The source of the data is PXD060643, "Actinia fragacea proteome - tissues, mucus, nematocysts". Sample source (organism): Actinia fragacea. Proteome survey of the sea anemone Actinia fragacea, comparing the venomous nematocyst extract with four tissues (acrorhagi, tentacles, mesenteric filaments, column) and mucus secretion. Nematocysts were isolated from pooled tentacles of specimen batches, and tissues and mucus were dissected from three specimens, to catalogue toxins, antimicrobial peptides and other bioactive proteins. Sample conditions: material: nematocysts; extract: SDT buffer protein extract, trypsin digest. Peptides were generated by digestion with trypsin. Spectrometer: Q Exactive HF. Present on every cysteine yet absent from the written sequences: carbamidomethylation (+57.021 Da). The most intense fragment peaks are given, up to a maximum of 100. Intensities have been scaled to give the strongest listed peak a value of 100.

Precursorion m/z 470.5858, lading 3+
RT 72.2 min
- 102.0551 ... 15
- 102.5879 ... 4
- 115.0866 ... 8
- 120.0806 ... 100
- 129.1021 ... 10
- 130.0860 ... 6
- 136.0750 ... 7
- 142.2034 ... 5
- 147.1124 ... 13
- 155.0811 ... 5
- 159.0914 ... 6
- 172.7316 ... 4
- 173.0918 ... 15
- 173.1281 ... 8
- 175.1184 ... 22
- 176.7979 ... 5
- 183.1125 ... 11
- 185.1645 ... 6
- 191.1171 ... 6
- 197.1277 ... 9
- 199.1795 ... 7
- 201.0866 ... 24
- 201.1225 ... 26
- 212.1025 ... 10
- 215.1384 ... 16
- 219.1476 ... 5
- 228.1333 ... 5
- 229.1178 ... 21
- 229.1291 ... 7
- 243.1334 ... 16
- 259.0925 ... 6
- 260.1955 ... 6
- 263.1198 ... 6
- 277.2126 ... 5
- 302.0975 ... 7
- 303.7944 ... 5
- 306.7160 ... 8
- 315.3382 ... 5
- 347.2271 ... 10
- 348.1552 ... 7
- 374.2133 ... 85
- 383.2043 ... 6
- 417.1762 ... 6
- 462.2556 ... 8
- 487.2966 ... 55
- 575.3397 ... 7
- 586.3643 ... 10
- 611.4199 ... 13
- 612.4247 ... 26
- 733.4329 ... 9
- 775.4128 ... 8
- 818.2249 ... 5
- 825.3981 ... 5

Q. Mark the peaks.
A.
- 175.1184: y1 +R
- 374.2133: y4 +GAA
- 487.2966: y5 +L
- 586.3643: y6 +V
- 733.4329: y7 +F
- 201.0866: b2 +AE
- 229.1291: y2-NH3
- 173.0918: a2
- 215.1384: int. EI-CO
- 243.1334: int. EI
- 102.0551: immonium E
- 120.0806: immonium F

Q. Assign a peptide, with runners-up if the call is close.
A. AEIESFFVLGAAR [firm]

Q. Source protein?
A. Uncharacterized protein LOC116296688 (LOC116296688, A0A6P8HZ90, Actinia tenebrosa), residues 701 to 713 (shared; other genes: 2).

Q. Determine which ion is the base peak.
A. m/z 120.0806 is identified as immonium F, representing the immonium ion of phenylalanine.

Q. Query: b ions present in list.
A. b2.